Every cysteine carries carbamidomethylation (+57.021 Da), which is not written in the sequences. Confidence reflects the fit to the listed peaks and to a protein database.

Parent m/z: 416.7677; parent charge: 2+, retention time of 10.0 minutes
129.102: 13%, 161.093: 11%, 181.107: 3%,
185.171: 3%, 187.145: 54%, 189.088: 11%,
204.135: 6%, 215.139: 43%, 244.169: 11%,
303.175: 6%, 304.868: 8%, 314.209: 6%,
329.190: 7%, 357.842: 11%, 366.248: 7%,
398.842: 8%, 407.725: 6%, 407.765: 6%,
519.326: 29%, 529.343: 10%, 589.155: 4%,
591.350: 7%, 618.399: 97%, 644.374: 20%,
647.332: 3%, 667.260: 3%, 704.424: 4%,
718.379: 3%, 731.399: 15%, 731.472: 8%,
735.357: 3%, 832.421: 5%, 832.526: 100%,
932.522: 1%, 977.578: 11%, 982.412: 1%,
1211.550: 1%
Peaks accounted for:
  244.169 y2
  519.326 y4
  618.399 y5
  731.472 y6
  366.248 y6++
  215.139 b2
  314.209 b3
  129.102 y1-H2O
  187.145 a2
  407.765 parent-H2O++
  832.526 parent
Likeliest peptide: TLVFKPK (prob. 85%)
Modifications: none
Error: -1.2 ppm
Matched intensity: 69%
Measured neutral mass: 831.521 Da
Order not shown by the fragments: F4-K5, P6-K7

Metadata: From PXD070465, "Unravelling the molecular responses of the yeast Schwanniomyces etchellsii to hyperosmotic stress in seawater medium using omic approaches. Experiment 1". Sample details: organism: Schwanniomyces etchellsii; strain: CECT 11406; material: yeast cells. Peptides were produced with trypsin as the protease. Recorded on TripleTOF 6600+.